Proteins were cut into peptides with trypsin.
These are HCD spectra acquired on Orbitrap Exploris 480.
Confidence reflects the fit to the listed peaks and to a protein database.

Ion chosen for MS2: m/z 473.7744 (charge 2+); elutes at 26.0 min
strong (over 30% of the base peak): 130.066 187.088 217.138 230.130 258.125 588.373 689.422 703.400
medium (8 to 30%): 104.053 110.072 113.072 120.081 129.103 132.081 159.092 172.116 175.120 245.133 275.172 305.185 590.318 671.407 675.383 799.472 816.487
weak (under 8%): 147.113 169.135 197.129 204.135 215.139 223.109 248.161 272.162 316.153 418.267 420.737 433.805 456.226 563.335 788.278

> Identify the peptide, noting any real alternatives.
1) AWTIGLGTK | firm

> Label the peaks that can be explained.
y1-H2O (129.103), y1 (147.113), W immonium (159.092), a2 (230.130), y2 (248.161), b2 (258.125), int TIG (272.162), y3 (305.185), y4 (418.267), y6 (588.373), y7-H2O (671.407), y7 (689.422)

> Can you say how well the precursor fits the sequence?
Calculation gives m/z 473.7715, hence an error of +6.2 ppm.

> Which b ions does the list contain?
b2.